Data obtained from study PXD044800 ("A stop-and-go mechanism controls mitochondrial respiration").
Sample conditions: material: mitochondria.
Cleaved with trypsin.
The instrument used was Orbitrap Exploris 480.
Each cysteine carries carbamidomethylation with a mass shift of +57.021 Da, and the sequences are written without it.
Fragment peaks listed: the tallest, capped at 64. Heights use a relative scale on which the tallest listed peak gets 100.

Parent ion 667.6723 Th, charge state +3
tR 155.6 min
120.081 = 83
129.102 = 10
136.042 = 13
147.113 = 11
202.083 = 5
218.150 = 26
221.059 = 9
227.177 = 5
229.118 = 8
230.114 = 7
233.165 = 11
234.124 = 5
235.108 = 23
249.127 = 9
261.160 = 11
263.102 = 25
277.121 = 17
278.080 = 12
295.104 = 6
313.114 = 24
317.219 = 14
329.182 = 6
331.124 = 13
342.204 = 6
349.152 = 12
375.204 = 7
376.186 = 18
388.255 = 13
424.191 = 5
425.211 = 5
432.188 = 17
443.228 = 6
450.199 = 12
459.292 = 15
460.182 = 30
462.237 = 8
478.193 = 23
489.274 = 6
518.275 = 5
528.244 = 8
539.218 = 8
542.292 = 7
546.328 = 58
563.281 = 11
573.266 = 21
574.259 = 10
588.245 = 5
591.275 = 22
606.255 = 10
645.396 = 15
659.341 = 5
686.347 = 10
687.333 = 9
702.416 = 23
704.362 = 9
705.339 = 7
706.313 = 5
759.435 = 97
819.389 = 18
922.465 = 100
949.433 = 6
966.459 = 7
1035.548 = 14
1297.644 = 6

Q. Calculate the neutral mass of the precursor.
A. 1999.995 Da, the result of (m/z minus 1.00728) times 3.

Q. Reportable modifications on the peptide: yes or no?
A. Yes, this peptide carries dioxidation on M10.

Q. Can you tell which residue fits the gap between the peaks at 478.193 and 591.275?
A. The residue mass of leucine or isoleucine (L/I) is 113.084, which matches the gap of 113.082.

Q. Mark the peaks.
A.
- y1, 147.113
- y2, 218.150
- y3, 317.219
- y4, 388.255
- y5, 459.292
- y6, 546.328
- y7, 645.396
- y8, 702.416
- y9, 759.435
- y10, 922.465
- y11, 1035.548
- y11++, 518.275
- y13, 1297.644
- b3, 331.124
- b4, 478.193
- b5, 591.275
- b6, 704.362
- b7, 819.389
- b8, 966.459
- y1-H2O, 129.102
- b3-H2O, 313.114
- b4-H2O, 460.182
- b5-H2O, 573.266
- b5-NH3, 574.259
- b6-H2O, 686.347
- b6-NH3, 687.333
- b8-NH3, 949.433
- a4, 450.199
- a5, 563.281
- int. SN, 202.083
- int. M(diox)G, 221.059
- int. LI, 227.177
- int. ID, 229.118
- int. SAA, 230.114
- int. FL-CO, 233.165
- int. DF-CO, 235.108
- int. LM(diox)-CO, 249.127
- int. FL, 261.160
- int. DF, 263.102
- int. LM(diox), 277.121
- int. M(diox)GG, 278.080
- int. VSAA, 329.182
- int. LID, 342.204
- int. SNF, 349.152
- int. NFL, 375.204
- int. IDF, 376.186
- int. FLM(diox), 424.191
- int. SNFL, 462.237
- int. FLID, 489.274
- int. DFLM(diox), 539.218
- imm. F, 120.081

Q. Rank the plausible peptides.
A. ESNFLIDFLM(diox)GGVSAAVAK
Assignment confidence: strong, 90%
Alternative assignments: none found

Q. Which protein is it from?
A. ADP,ATP carrier protein 2 (PET9, P18239), residues 20 to 38.

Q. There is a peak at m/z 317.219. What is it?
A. The peak at m/z 317.219 is the ion y3, which here means the last 3 residues (VAK), charge 1+.

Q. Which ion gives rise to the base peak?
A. Ion: y10. m/z: 922.465. Corresponds to the last 10 residues (MGGVSAAVAK), charge 1+.

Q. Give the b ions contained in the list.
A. b3, b4, b5, b6, b7 and b8.